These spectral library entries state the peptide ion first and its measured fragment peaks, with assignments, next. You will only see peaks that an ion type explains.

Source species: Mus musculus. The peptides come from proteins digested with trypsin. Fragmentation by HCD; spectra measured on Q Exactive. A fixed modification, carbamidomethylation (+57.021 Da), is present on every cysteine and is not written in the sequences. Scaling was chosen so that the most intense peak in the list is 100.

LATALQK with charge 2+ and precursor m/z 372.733
  (74.0604 2%) T immonium
  (84.0446 3%) Q-NH3 immonium
  (84.0809 5%) K-NH3 immonium
  (86.0968 100%) L/I immonium
  (101.0708 5%) Q immonium
  (129.1017 7%) y1-H2O+
  (130.0858 3%) y1-NH3+
  (145.0966 2%) internal AT-CO
  (147.1121 5%) y1+
  (157.1329 28%) a2+
  (173.0914 4%) internal AT
  (185.1277 11%) b2+
  (242.1488 4%) internal LQ
  (257.1596 5%) y2-H2O+
  (258.1440 11%) y2-NH3+
  (275.1703 7%) y2+
  (286.1752 3%) b3+
  (307.1861 1%) y6-H2O++
  (339.2023 1%) b4-H2O+
  (357.2118 1%) b4+
  (388.2542 5%) y3+
  (459.2910 3%) y4+
  (560.3383 5%) y5+
  (613.3670 2%) y6-H2O+
  (631.3765 3%) y6+
ID confidence: almost certain, 99%